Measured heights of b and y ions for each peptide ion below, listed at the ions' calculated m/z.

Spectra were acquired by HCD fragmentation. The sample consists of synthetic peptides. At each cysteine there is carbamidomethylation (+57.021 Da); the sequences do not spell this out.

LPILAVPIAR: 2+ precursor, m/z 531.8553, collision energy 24
175.119	94	y1
211.144	632	b2
324.228	408	b3
426.787	86	y8++
437.312	254	b4
456.293	315	y4
475.313	999	y9++
508.349	123	b5
607.418	152	b6
626.398	562	y6
739.482	374	y7
852.567	284	y8

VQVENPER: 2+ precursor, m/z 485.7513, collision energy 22
175.119	16	y1
228.134	695	b2
304.162	3	y2
322.654	1	y5++
327.203	118	b3
372.188	13	y6++
401.214	91	y3
436.217	140	y7++
456.245	31	b4
515.257	106	y4
570.288	23	b5
644.300	297	y5
743.368	999	y6
796.384	4	b7
871.427	30	y7

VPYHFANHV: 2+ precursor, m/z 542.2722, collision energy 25
118.086	3	y1
197.128	77	b2
255.145	49	y2
360.192	34	b3
362.680	79	y6++
369.188	19	y3
415.203	2	b7++
440.225	41	y4
444.212	119	y7++
483.733	296	b8++
492.738	999	y8++
497.251	51	b4
587.294	116	y5
644.319	20	b5
715.356	13	b6
724.353	131	y6
829.399	82	b7
887.416	141	y7
966.458	23	b8
984.469	50	y8

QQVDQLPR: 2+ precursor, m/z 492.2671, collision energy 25
175.119	66	y1
257.124	191	b2
257.161	9	y4++
272.172	951	y2
314.674	17	y5++
356.193	47	b3
364.208	155	y6++
385.256	419	y3
428.238	14	y7++
471.220	103	b4
513.314	501	y4
599.278	7	b5
628.341	999	y5
712.362	11	b6
727.410	795	y6
855.468	43	y7

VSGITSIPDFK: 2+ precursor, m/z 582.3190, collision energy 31
147.113	256	y1
187.108	330	b2
244.129	209	b3
294.181	302	y2
357.213	99	b4
458.261	57	b5
506.261	999	y4
619.345	135	y5
706.377	303	y6
807.425	814	y7
920.509	80	y8
977.530	339	y9
1064.562	334	y10

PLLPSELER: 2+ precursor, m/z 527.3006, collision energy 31
175.119	37	y1
211.144	622	b2
304.162	4	y2
324.228	117	b3
365.690	88	y6++
417.246	22	y3
421.281	5	b4
422.232	38	y7++
546.288	8	y4
633.320	48	y5
637.356	2	b6
730.373	999	y6
843.457	314	y7
956.541	85	y8

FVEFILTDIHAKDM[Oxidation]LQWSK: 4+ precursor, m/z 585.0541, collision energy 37
147.113	518	y1
234.145	581	y2
247.144	999	b2
376.187	478	b3
420.224	748	y3
458.240	181	y11+++
530.264	242	y13+++
548.283	190	y4
561.784	146	y9++
630.314	799	y10++
661.367	116	y5
686.856	497	y11++
744.369	424	y12++
794.893	833	y13++
808.402	115	y6
851.435	777	y14++
907.977	181	y15++
923.429	257	y7
1051.524	388	y8
1052.532	176	b17++
1122.561	372	y9
1259.620	207	y10

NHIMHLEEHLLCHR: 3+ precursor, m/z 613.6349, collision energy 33
175.119	417	y1
252.109	999	b2
312.178	101	y2
317.150	61	b5++
349.692	45	y5++
365.193	338	b3
373.692	35	b6++
418.221	235	y6++
438.213	81	b7++
472.209	286	y3
482.743	89	y7++
496.234	72	b4
502.735	49	b8++
547.264	57	y8++
571.264	230	b9++
585.293	741	y4
603.806	200	y9++
627.806	48	b10++
633.293	114	b5
672.336	520	y10++
698.377	519	y5
737.856	601	y11++
746.377	40	b6
764.363	28	b12++
794.398	579	y12++
835.436	215	y6
875.419	57	b7
964.478	208	y7
1004.462	144	b8
1093.521	219	y8
1141.521	19	b9
1206.605	140	y9

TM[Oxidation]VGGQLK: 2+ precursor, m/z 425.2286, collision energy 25
147.113	205	y1
249.090	523	b2
260.197	50	y2
348.159	96	b3
374.705	165	y7++
445.277	62	y4
502.298	521	y5
601.367	999	y6
748.402	71	y7

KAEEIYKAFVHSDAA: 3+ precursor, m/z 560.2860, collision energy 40
161.092	566	y2
200.139	288	b2
329.182	285	b3
363.151	52	y4
458.225	453	b4
467.256	102	b8++
473.243	41	y9++
500.210	999	y5
540.790	42	b9++
554.775	25	y10++
571.309	530	b5
590.324	31	b10++
599.278	185	y6
611.317	42	y11++
734.372	373	b6
759.883	31	b13++
817.384	225	y8
862.467	70	b7
933.504	39	b8
945.479	147	y9
1108.542	81	y10